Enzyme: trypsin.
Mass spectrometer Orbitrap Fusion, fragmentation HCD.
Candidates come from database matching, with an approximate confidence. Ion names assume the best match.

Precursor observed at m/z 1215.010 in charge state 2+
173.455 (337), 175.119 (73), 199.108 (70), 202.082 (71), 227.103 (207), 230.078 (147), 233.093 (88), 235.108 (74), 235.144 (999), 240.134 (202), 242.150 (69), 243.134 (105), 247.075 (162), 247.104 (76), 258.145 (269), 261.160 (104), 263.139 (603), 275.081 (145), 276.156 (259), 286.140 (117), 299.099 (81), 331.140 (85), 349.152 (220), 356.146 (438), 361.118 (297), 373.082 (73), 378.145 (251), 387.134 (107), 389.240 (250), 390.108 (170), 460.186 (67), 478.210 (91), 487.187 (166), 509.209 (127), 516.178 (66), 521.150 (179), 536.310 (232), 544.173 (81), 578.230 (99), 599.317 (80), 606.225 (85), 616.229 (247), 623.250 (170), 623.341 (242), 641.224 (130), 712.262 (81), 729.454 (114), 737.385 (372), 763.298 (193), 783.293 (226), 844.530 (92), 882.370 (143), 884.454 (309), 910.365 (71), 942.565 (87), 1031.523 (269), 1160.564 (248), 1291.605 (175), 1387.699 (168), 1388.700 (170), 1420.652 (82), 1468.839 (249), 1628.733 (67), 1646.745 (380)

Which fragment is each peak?
  199.108 int. PE-CO
  202.082 int. NS
  227.103 int. PE
  230.078 int. DN
  235.108 int. SF
  235.144 a2
  243.134 int. IE
  247.075 int. MD
  258.145 y2-H2O
  261.160 int. FI
  263.139 b2
  275.081 int. NC[+57.0215]
  276.156 y2
  331.140 int. FNS-H2O
  349.152 int. FNS
  356.146 int. PEE
  361.118 int. MDN
  387.134 int. C[+57.0215]PE
  389.240 y3
  390.108 int. DNC[+57.0215]
  460.186 int. VMDN
  487.187 int. PEEM
  509.209 b4
  516.178 int. C[+57.0215]PEE
  521.150 int. MDNC[+57.0215]
  536.310 y4
  606.225 b5-NH3
  616.229 int. PEEME
  623.250 b5
  623.341 y5
  737.385 y6
  763.298 int. PEEMEF
  884.454 y7
  1031.523 y8
  1160.564 y9
  1291.605 y10
  1420.652 y11
  1628.733 y13-H2O
  1646.745 y13

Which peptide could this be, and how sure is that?
YVMDNC[+57.0215]PEEMEFFNSFIEK [confident]

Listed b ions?
b2, b4 and b5.

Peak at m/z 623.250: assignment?
m/z: 623.250 | Ion: b5 | Description: the first 5 residues (YVMDN), charge 1+

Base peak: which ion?
m/z 235.144 = a2; the first 2 residues (YV), charge 1+, minus CO.